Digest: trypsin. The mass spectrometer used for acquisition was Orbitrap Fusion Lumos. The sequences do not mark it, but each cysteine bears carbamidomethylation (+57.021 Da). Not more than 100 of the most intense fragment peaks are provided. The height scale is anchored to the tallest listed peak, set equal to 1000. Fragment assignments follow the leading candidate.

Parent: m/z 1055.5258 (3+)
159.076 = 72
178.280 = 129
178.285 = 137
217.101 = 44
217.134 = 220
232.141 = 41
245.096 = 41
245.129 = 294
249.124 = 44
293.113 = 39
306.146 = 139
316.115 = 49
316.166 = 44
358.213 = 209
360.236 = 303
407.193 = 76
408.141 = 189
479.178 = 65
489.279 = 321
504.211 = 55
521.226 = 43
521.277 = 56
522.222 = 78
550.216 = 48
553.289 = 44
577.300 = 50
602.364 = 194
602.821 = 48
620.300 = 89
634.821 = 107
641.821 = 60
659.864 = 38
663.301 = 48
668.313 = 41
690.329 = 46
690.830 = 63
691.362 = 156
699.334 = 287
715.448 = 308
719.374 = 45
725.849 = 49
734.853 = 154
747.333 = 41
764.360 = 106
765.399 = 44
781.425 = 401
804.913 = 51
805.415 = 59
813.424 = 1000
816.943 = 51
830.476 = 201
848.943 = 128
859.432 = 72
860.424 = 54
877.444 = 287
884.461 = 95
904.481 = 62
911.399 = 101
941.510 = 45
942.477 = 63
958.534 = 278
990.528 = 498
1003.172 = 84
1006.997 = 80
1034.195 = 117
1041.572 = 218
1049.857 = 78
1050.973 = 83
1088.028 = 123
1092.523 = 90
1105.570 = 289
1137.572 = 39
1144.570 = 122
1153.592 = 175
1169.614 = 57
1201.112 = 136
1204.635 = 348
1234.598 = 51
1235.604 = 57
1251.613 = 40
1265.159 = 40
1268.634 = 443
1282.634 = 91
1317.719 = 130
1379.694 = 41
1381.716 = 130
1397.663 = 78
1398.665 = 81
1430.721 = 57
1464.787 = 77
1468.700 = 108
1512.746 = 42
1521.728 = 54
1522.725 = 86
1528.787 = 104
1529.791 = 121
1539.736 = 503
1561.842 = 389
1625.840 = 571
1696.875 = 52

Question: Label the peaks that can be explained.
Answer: 360.236 [y3], 489.279 [y4], 602.364 [y5], 715.448 [y6], 830.476 [y7], 958.534 [y8], 1105.570 [y9], 553.289 [y9(2+)], 1268.634 [y10], 634.821 [y10(2+)], 1381.716 [y11], 691.362 [y11(2+)], 1528.787 [y12], 1625.840 [y13], 813.424 [y13(2+)], 1696.875 [y14], 848.943 [y14(2+)], 884.461 [y15(2+)], 1088.028 [y18(2+)], 1144.570 [y19(2+)], 1201.112 [y20(2+)], 1265.159 [y21(2+)], 1379.694 [y23(2+)], 159.076 [b2], 306.146 [b3], 407.193 [b4], 522.222 [b5], 764.360 [b7], 877.444 [b8], 990.528 [b9], 1153.592 [b10], 577.300 [b10(2+)], 1282.634 [b11], 641.821 [b11(2+)], 1397.663 [b12], 699.334 [b12(2+)], 1468.700 [b13], 734.853 [b13(2+)], 1539.736 [b14], 941.510 [y8-NH3], 1041.572 [y9-CH4SO], 1204.635 [y10-CH4SO], 1251.613 [y10-NH3], 602.821 [y10-CH4SO(2+)], 1317.719 [y11-CH4SO], 1464.787 [y12-CH4SO], 1561.842 [y13-CH4SO], 781.425 [y13-CH4SO(2+)], 804.913 [y13-NH3(2+)], 816.943 [y14-CH4SO(2+)], 504.211 [b5-H2O], 747.333 [b7-NH3], 859.432 [b8-H2O], 860.424 [b8-NH3], 690.329 [b12-H2O(2+)], 725.849 [b13-H2O(2+)], 1521.728 [b14-H2O], 1034.195 [parent-CH4SO(3+)], 1049.857 [parent-NH3(3+)], 217.134 [internal-PF-CO], 245.129 [internal-PF], 249.124 [internal-FT], 293.113 [internal-YE], 316.115 [internal-EDA], 316.166 [internal-APF], 358.213 [internal-PFL], 408.141 [internal-YED], 479.178 [internal-YEDA], 521.226 [internal-LYED], 521.277 [internal-PFLY], 668.313 [internal-PFLYM[+15.9949]], 690.830 [b12-H2O(2+) 13C], 805.415 [y13-NH3(2+) 13C], 1398.665 [b12 13C], 1522.725 [b14-H2O 13C], 1529.791 [y12 13C]

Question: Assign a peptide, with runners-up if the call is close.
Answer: SAFTDNKLLYEDAAPFLYM[+15.9949]QDLIEGRK
Confidence: 99%

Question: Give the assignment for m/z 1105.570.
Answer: The peak at m/z 1105.570 is assigned to y9, which represents the last 9 residues (MQDLIEGRK), charge 1+.

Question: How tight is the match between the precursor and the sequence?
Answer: The calculated m/z comes out at 1055.5251, for an error of +0.6 ppm.